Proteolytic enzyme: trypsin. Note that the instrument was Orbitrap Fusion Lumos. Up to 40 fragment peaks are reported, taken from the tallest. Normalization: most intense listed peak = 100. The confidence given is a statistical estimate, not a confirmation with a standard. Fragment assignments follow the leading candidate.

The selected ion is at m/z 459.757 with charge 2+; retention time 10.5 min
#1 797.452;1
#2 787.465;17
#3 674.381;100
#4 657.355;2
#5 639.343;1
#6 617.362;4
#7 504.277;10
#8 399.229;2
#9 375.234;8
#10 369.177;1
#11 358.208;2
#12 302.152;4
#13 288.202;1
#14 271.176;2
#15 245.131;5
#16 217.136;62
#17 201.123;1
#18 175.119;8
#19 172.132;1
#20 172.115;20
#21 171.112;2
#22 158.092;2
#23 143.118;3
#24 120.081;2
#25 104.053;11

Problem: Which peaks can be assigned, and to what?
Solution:
ion	m/z
y1	175.119
y2	288.202
y3	375.234
y4	504.277
y5	617.362
y6	674.381
y7	787.465
b2	245.131
b3	302.152
y1-17	158.092
y2-17	271.176
y3-17	358.208
y6-17	657.355
a2	217.136
IG-28 internal	143.118
IG internal	171.112
SL internal	201.123
imm. M	104.053

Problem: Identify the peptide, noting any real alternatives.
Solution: MIGLESLR
Probability correct: 0.99